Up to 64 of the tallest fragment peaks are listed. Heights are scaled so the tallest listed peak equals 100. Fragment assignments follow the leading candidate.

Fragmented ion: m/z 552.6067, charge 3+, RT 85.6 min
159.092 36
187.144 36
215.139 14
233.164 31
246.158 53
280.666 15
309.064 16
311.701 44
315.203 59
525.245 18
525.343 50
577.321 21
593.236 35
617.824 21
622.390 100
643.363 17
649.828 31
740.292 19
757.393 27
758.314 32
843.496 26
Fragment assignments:
- 622.390: y6+
- 315.203: y3+
- 525.343: y5+
- 311.701: y6++
- 593.236: b5-H2O+
- 758.314: b6+
- 740.292: b6-H2O+
Best hit: EHQDTFFEPPLPAK (90%)
Chemical formula: C77H110N18O23 | Monoisotopic mass: 1654.7991 Da | Share of listed intensity explained: 48% | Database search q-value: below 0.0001 | Source protein: Peroxisomal N(1)-acetyl-spermine/spermidine oxidase (Paox, Q8C0L6) | Protein positions: 287-300 | Measured neutral mass: 1654.798 Da | Residues whose order the peaks leave open: E1-F6, F7-E8, P10-L11, P12-K14

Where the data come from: Species sampled: Mus musculus. Enzymatic digestion was performed using trypsin. MS2 spectra: HCD, acquired on Orbitrap Exploris 480.